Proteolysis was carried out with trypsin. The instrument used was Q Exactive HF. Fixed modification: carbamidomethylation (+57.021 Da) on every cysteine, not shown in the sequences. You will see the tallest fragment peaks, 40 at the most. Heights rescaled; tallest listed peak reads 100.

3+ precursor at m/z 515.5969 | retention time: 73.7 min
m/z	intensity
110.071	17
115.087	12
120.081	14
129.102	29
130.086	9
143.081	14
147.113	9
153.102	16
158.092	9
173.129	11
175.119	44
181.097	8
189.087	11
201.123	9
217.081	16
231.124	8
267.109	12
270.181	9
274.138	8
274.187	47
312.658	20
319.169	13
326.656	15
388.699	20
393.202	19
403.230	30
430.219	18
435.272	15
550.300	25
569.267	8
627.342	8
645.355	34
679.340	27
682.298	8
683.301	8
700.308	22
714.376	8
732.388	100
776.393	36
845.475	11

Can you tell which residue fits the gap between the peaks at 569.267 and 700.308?
The residue mass of methionine (M) is 131.040, which matches the gap of 131.041.

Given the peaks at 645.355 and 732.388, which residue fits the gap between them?
Difference 87.033, in line with serine (S) (residue mass 87.032).

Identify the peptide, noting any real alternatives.
#1 SKHESMISELEVR [98%]

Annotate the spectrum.
Imm-H (110.071); y1-NH3 (158.092); int IS-CO (173.129); y1 (175.119); int ES-CO (189.087); int IS (201.123); int ES (217.081); int HE (267.109); y2 (274.187); y3 (403.230); b5 (569.267); y5-H2O (627.342); y5 (645.355); b6-H2O (682.298); b6 (700.308); y6-H2O (714.376); y6 (732.388); y7 (845.475)